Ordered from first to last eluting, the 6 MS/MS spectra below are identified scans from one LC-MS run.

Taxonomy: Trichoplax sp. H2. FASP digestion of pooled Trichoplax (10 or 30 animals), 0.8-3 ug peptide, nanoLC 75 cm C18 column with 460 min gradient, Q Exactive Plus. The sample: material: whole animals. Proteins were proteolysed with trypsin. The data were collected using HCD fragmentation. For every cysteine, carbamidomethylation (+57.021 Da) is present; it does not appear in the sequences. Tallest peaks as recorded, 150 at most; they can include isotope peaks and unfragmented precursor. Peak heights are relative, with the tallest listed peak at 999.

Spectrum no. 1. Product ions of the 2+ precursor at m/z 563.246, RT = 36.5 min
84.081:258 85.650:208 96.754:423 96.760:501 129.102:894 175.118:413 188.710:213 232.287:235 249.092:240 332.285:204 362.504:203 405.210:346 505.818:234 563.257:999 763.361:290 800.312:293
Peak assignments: y1 = 175.118; y3 = 405.210; y7 = 763.361; b2 = 249.092
Putative IDs:
1. M[+15.9949]TNGDSVTER [90%]
Molecular formula: C42H72N14O20S
Explained intensity: 22%
Bond coverage: 4 of 9
Measured neutral mass: 1124.477 Da

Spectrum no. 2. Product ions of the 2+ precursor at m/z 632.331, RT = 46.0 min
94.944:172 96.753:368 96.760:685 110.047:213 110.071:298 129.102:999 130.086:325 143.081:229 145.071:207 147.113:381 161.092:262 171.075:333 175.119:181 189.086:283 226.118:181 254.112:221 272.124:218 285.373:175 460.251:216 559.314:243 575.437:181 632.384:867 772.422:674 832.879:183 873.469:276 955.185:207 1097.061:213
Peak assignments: y1 = 147.113; y4 = 460.251; y5 = 559.314; y7 = 772.422; y8 = 873.469; b2 = 189.086; y1-H2O = 129.102; y1-NH3 = 130.086; b2-H2O = 171.075; b3-H2O = 272.124; a2 = 161.092
Putative IDs:
1. TSTTTNVVANQK [99%]
Molecular formula: C51H90N16O21
Explained intensity: 48%
Bond coverage: 6 of 11
Measured neutral mass: 1262.647 Da

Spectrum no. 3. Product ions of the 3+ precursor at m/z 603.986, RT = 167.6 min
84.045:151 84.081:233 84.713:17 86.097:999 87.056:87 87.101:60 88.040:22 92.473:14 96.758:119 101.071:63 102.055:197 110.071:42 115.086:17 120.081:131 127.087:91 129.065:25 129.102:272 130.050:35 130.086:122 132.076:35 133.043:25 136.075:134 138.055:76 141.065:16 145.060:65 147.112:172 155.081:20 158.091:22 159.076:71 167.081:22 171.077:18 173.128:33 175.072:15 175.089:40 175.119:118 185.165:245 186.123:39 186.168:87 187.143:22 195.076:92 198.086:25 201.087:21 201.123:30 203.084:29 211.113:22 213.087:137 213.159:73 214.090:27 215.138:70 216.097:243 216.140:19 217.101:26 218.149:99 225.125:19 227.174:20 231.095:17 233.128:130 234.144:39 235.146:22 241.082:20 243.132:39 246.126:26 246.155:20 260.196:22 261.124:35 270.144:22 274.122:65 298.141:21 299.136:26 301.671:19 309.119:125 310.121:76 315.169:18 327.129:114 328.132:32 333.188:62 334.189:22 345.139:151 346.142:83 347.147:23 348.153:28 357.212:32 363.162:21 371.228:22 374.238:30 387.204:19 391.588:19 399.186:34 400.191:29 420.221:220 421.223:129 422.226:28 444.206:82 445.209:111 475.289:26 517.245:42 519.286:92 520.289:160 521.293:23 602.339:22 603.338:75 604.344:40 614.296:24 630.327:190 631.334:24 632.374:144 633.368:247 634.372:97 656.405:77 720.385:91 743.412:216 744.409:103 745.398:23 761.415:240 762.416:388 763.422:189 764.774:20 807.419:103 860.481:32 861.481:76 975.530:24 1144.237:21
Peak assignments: y1 = 147.112; y2 = 218.149; y4 = 374.238; y5 = 475.289; y8 = 720.385; y9 = 807.419; b3 = 357.212; b4 = 517.245; b5 = 630.327; b6 = 743.412; y1-H2O = 129.102; y1-NH3 = 130.086; y2-NH3 = 201.123; int(PYS) = 348.153; int(ICI) = 387.204; K-NH3 immonium = 84.081; L/I immonium = 86.097; D immonium = 88.040; C(cam) immonium = 133.043; Y immonium = 136.075; L/I immonium+i = 87.101; b5+i = 631.334; b6+i = 744.409
Putative IDs:
1. KDICILPYSSGTTGVAK [99%]
Molecular formula: C79H132N20O26S
Explained intensity: 31%
Bond coverage: 10 of 16
Measured neutral mass: 1808.936 Da

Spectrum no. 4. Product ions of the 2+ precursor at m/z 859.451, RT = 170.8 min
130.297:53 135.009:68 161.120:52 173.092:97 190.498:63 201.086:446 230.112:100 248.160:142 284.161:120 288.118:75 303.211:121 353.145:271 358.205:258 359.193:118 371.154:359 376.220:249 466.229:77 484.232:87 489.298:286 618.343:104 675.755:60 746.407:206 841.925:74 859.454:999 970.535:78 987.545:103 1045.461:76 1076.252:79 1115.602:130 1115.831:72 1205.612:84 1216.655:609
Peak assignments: y2 = 248.160; y3 = 376.220; y4 = 489.298; y5 = 618.343; y6 = 746.407; y8 = 987.545; y9 = 1115.602; y10 = 1216.655; b2 = 201.086; b3 = 288.118; y3-H2O = 358.205; y3-NH3 = 359.193; b4-H2O = 371.154; b5-H2O = 484.232; a2 = 173.092; p(2+) = 859.454; int(TQ) = 230.112
Putative IDs:
1. AESTITQQIQEIQTK [99%]
Molecular formula: C72H124N20O28
Explained intensity: 76%
Bond coverage: 10 of 14
Measured neutral mass: 1716.887 Da

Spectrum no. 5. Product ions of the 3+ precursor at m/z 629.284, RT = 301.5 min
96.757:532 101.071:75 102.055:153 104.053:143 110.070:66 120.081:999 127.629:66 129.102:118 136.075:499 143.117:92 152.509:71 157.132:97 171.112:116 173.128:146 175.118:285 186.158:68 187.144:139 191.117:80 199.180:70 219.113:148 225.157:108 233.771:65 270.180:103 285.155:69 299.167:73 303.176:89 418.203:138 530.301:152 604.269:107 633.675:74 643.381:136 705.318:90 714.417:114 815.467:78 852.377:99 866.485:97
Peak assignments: y1 = 175.118; y4 = 418.203; y6 = 604.269; y7 = 705.318; y8 = 852.377; b2 = 219.113; a2 = 191.117; int(AV-CO) = 143.117; int(AV) = 171.112; Q immonium = 101.071; E immonium = 102.055; F immonium = 120.081; Y immonium = 136.075
Putative IDs:
1. FAVYDFQYFTADGGER [90%]
Molecular formula: C88H116N20O27
Explained intensity: 52%
Bond coverage: 6 of 15
Measured neutral mass: 1884.830 Da

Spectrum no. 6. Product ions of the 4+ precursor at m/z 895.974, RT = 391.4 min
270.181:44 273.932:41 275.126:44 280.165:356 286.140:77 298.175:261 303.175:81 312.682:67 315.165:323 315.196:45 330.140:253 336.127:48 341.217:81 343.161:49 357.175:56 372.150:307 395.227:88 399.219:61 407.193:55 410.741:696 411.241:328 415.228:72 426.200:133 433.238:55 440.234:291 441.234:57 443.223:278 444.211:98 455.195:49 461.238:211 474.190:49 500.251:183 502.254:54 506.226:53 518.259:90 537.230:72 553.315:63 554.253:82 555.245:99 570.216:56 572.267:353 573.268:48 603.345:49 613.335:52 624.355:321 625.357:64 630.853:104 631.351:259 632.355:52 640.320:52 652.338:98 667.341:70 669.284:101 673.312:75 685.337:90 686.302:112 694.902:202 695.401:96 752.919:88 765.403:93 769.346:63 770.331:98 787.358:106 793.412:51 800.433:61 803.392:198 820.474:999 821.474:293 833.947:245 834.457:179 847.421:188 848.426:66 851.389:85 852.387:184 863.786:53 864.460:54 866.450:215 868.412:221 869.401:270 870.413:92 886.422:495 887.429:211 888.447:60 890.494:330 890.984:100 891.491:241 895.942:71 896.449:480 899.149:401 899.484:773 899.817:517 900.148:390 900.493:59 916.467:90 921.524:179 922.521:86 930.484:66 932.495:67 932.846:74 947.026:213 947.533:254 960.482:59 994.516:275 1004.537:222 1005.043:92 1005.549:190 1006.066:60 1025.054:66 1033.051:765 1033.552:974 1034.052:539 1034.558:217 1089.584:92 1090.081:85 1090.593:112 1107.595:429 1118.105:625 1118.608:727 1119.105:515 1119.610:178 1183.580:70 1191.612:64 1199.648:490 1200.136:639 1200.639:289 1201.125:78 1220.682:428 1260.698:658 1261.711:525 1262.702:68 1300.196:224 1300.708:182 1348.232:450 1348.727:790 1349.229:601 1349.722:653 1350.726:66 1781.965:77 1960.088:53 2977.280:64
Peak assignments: y3 = 303.175; y4 = 440.234; y5 = 553.315; y6 = 624.355; y6(2+) = 312.682; y8 = 820.474; y8(2+) = 410.741; y9 = 921.524; y12 = 1260.698; y12(2+) = 630.853; y13(2+) = 694.902; y15(2+) = 833.947; y16(2+) = 890.494; y17(2+) = 947.026; y18(2+) = 1004.537; y19(2+) = 1033.051; y20(2+) = 1089.584; y21(2+) = 1118.105; y22(2+) = 1199.648; y25(2+) = 1348.232; y25(3+) = 899.149; b3 = 315.165; b4 = 444.211; b5 = 572.267; b6 = 673.312; b7 = 787.358; b8 = 886.422; b11 = 1183.580; b4-H2O = 426.200; b5-H2O = 554.253; b5-NH3 = 555.245; b7-H2O = 769.346; b7-NH3 = 770.331; b8-H2O = 868.412; b8-NH3 = 869.401; int(PSI-H2O) = 280.165; int(IGD) = 286.140; int(PSI) = 298.175; int(VNE) = 343.161; int(NEQ) = 372.150; int(IGDI) = 399.219; int(YDK) = 407.193; int(PELT) = 441.234; int(QTNV) = 443.223; int(PSIY) = 461.238; int(PSIYG) = 518.259; y8(2+)+i = 411.241; b5+i = 573.268; y6+i = 625.357; y13(2+)+i = 695.401; y8+i = 821.474; b8+i = 887.429; y25(3+)+i = 899.484; y25(3+)+2i = 899.817; y25(3+)+3i = 900.148; y9+i = 922.521; y17(2+)+i = 947.533; y18(2+)+i = 1005.043; y18(2+)+2i = 1005.549; y19(2+)+i = 1033.552; y19(2+)+2i = 1034.052; y19(2+)+3i = 1034.558; y20(2+)+i = 1090.081; y21(2+)+i = 1118.608; y21(2+)+2i = 1119.105; y21(2+)+3i = 1119.610; y12+i = 1261.711; y25(2+)+i = 1348.727; y25(2+)+2i = 1349.229; y25(2+)+3i = 1349.722
Putative IDs:
1. TVNEQTNVPSIYGIGDILYDKPELTPVAIHAGR [99%]
Molecular formula: C160H254N42O51
Explained intensity: 71%
Bond coverage: 22 of 32
Measured neutral mass: 3579.867 Da